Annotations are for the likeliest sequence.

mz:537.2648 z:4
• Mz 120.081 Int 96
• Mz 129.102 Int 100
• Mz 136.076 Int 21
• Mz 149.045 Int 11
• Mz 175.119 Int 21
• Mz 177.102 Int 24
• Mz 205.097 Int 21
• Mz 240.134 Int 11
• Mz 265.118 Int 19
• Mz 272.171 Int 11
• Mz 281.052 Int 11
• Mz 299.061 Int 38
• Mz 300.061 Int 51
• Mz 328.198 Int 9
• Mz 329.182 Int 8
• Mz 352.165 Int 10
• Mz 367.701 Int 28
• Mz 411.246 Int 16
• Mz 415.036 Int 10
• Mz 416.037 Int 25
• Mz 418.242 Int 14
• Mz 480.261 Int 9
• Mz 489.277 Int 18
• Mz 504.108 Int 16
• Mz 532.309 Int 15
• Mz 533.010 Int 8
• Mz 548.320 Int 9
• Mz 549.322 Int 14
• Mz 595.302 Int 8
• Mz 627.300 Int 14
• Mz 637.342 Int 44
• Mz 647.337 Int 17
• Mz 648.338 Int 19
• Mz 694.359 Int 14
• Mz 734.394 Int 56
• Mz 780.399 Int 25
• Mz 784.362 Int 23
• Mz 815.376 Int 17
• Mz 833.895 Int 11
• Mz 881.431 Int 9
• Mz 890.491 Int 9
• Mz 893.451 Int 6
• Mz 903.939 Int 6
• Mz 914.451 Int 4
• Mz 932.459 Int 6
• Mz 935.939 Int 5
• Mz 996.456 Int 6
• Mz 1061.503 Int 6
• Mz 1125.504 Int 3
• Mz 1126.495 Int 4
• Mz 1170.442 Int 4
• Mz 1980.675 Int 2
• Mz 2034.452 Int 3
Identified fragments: imm F = 120.081, y1+ = 175.119, internal AQK = 328.198, internal FGF = 352.165, y6++ = 367.701, y3+ = 411.246, b4+ = 480.261, prec-NH3++++ = 533.010, y10-CH4SO++ = 595.302, y10++ = 627.300, y5+ = 637.342, b6+ = 694.359, y6+ = 734.394, y13++ = 784.362, y14++ = 833.895, y7+ = 881.431, b8+ = 893.451, y16-CH4SO++ = 903.939, y8-CH4SO+ = 932.459, y16++ = 935.939, y8+ = 996.456, y9-CH4SO+ = 1061.503, y9+ = 1125.504
Proposed sequence: KFGFVDAQKEDM(+15.99)PPEHVR [confident, 99%]
PTMs: oxidation on M12
Chemical formula: C95H144N26O29S
Calculated monoisotopic mass: 2145.0313 Da
Error: -0.6 ppm
Share of listed intensity explained: 43%
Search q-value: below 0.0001
Measured neutral mass: 2145.030 Da

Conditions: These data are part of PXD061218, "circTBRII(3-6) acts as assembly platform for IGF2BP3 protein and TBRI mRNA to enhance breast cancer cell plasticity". The sample material stems from Homo sapiens. Sample conditions: strain: MDA-MB-231; material: cell lysate; extract: RNA pull-down with biotinylated antisense probe, on-bead tryptic digest. The proteins had been digested by trypsin. Peptides were fragmented with HCD and the spectra were recorded on Orbitrap Exploris 480.